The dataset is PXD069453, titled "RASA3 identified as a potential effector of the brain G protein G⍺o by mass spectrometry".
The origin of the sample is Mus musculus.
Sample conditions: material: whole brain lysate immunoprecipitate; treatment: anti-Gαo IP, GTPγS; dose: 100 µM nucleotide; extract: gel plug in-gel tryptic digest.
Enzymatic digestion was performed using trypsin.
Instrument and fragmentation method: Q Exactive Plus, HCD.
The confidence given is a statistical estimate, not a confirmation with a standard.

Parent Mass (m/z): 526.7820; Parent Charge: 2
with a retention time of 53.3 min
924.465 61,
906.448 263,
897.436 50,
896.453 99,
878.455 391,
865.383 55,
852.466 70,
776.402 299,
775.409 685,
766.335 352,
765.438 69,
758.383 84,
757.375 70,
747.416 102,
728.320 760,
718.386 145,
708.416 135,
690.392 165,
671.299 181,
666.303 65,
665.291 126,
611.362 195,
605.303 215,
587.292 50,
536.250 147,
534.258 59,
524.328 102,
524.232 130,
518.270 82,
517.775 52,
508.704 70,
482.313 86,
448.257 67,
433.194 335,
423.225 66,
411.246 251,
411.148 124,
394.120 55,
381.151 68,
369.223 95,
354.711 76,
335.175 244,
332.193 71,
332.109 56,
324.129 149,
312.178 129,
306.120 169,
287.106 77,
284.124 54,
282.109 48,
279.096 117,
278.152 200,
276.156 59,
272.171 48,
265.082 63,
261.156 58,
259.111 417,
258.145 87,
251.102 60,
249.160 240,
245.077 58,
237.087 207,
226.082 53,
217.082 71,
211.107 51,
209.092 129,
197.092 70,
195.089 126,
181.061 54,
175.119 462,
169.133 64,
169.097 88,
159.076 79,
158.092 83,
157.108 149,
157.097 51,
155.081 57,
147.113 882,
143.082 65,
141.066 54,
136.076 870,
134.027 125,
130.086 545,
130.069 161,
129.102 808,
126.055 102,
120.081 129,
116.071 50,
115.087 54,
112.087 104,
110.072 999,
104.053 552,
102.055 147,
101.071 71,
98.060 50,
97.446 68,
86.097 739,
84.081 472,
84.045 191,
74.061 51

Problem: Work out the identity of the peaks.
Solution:
* 147.113 = y1
* 136.076 = Imm-Y
* 129.102 = y1-H2O
* 86.097 = Imm-L/I
* 775.409 = b7
* 104.053 = Imm-M
* 130.086 = y1-NH3
* 84.081 = Imm-K-NH3
* 878.455 = a8
* 906.448 = b8
* 335.175 = y3
* 605.303 = b5
* 278.152 = y2
* 690.392 = a6
* 718.386 = b6
* 112.087 = Imm-R-NH3
* 747.416 = a7
* 896.453 = y8
* 758.383 = b7-NH3
* 518.270 = precursor-NH3(2+)
* 448.257 = y4
* 517.775 = precursor-H2O(2+)
* 74.061 = Imm-T
* 587.292 = b5-H2O

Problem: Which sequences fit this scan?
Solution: RPSYTLGMK 99%

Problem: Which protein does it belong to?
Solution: Signal-induced proliferation-associated 1-like protein 1 (Sipa1l1, Q8C0T5), residues 1609 to 1617.

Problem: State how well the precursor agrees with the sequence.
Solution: Against the calculated m/z of 526.7815, the error is +0.9 ppm.

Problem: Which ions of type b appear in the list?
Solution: b5, b6, b7 and b8.